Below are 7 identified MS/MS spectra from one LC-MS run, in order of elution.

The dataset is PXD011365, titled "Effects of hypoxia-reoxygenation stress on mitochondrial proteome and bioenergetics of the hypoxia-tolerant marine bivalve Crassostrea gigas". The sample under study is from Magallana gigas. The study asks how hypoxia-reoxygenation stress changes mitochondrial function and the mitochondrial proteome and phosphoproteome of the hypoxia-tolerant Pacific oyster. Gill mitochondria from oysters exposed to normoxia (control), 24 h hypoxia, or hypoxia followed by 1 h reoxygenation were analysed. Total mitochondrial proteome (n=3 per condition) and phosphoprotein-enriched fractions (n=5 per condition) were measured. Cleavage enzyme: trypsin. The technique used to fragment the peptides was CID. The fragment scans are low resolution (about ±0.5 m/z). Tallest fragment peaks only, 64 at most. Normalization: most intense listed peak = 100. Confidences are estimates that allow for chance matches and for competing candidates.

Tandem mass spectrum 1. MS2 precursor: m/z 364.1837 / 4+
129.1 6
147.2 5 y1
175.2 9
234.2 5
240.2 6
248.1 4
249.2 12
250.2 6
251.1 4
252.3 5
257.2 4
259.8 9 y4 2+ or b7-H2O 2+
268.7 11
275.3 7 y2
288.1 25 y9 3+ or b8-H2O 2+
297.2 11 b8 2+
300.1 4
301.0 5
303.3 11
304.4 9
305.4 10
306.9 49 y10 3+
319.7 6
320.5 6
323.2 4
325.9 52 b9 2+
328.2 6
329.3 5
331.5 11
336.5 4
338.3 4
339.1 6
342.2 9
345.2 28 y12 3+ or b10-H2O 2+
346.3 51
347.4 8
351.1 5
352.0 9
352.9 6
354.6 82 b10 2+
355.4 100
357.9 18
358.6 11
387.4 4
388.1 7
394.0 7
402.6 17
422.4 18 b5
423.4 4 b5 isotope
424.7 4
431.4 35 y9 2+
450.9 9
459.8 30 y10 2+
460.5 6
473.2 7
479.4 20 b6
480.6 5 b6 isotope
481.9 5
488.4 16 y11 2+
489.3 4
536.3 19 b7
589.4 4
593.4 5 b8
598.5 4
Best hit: IHGGGGGGGGGGDKDKK
P(correct): 0.99
Mods: none
Precursor error: -0.9 ppm
Bond coverage: 8 of 16
Order taken from the database: I1-G5, G11-D15

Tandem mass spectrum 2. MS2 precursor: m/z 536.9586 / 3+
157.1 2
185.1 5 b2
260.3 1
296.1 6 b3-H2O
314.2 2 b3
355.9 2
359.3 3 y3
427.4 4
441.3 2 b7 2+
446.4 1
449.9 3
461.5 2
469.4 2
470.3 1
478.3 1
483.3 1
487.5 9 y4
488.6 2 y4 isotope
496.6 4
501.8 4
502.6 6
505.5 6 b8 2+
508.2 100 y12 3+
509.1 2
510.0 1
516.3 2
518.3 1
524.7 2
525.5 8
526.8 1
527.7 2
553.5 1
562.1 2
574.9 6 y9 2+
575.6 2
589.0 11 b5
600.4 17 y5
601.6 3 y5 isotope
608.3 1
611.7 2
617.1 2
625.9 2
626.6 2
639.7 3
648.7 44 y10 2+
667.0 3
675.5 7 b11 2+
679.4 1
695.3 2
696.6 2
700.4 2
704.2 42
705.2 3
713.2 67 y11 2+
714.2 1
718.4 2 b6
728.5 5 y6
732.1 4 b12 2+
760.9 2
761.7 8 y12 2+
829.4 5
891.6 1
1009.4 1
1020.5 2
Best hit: SPEFKEYQLQVIK
P(correct): 0.99
Mods: none
Precursor error: -1.2 ppm
Bond coverage: 12 of 12
Order taken from the database: none

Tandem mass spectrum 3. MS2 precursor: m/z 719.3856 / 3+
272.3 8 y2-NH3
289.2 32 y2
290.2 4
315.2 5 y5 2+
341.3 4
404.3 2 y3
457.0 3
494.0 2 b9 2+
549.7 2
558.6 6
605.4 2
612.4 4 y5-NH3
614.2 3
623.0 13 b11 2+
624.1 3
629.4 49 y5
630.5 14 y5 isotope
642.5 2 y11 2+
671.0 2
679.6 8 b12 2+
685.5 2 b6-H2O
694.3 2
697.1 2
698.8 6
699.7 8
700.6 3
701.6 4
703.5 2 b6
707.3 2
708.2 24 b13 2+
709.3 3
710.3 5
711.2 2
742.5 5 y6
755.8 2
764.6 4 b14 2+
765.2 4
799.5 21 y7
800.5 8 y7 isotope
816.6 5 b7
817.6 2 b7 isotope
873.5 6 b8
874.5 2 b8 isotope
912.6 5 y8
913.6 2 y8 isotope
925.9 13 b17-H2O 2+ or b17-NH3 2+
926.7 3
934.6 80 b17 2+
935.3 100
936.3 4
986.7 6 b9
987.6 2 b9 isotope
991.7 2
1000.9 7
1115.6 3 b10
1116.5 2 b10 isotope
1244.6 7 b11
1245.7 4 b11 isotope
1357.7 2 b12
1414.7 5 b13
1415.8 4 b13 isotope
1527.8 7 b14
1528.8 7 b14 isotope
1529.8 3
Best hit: RPFTSNIGLEELGIPKDNR
P(correct): 0.99
Mods: none
Precursor error: -1.7 ppm
Bond coverage: 11 of 18
Order taken from the database: R1-N6, P15-K16, N18-R19

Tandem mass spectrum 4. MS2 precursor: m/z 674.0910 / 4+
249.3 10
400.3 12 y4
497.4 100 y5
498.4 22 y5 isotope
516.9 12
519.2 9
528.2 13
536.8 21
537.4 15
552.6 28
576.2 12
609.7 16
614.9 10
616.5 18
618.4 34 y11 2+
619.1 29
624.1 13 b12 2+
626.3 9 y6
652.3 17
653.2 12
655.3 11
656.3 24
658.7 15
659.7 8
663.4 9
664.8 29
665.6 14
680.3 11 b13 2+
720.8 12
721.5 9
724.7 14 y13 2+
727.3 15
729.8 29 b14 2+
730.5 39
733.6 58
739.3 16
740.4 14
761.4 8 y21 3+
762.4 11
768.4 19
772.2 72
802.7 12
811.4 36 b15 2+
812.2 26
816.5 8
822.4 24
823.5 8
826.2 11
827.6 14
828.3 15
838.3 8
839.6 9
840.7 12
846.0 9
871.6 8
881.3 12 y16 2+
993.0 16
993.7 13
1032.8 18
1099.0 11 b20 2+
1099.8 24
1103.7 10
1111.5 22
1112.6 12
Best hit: VISLTDDTSKVSLVYGQM[Oxidation]NEPPGAR
P(correct): 0.99
Mods: oxidation on M18
Precursor error: -1.1 ppm
Bond coverage: 9 of 24
Order taken from the database: V1-L4, T5-S9, K10-S12, G16-N19, P22-R25

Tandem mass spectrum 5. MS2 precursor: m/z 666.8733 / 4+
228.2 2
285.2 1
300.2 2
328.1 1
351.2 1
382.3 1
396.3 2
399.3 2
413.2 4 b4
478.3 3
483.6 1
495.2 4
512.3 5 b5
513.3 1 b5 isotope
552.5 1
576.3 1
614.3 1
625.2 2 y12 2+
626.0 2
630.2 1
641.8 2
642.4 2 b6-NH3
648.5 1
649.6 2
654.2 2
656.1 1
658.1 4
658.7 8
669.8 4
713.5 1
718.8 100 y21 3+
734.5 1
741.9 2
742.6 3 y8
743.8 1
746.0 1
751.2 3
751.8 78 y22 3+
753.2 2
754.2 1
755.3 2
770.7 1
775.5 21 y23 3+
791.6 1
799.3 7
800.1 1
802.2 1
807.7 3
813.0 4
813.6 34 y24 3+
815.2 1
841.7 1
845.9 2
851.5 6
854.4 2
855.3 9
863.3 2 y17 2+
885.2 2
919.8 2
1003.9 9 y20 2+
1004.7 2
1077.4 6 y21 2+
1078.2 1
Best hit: INNAVFPALQGGPHQHQIGALAVALK
P(correct): 0.99
Mods: none
Precursor error: -0.7 ppm
Bond coverage: 8 of 25
Order taken from the database: I1-N2, P7-L9, Q10-H14, Q15-I18, G19-K26

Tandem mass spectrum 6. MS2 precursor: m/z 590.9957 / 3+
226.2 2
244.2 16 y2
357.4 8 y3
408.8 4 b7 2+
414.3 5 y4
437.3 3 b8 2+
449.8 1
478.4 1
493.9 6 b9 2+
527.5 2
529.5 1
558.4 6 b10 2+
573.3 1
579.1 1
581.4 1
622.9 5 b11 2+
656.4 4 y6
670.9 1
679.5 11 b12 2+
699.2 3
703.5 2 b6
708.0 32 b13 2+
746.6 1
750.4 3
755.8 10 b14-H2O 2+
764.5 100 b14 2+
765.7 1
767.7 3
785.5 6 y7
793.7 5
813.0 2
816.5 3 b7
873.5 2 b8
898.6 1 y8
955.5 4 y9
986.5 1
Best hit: RPFTSNIGLEELGIPK
P(correct): 0.99
Mods: none
Precursor error: -1.3 ppm
Bond coverage: 9 of 15
Order taken from the database: R1-N6, P15-K16

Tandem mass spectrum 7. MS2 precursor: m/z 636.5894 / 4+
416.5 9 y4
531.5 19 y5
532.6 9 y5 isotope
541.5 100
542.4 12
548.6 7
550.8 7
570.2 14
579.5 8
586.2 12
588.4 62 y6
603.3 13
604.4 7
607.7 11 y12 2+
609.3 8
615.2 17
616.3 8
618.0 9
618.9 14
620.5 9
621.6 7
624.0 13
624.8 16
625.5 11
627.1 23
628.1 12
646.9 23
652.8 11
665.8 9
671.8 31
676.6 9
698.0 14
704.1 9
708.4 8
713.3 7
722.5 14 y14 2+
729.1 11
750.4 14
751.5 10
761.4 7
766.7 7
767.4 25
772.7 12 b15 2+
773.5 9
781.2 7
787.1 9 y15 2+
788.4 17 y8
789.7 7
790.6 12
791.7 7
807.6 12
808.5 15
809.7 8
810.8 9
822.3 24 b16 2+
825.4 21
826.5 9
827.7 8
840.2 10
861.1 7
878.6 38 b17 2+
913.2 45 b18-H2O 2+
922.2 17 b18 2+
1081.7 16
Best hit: ILGASSQSNLEETGRVLSIGDGIAR
P(correct): 0.90
Mods: none
Precursor error: -2.6 ppm
Bond coverage: 10 of 24
Order taken from the database: I1-L10, E12-T13, G14-R15, G22-R25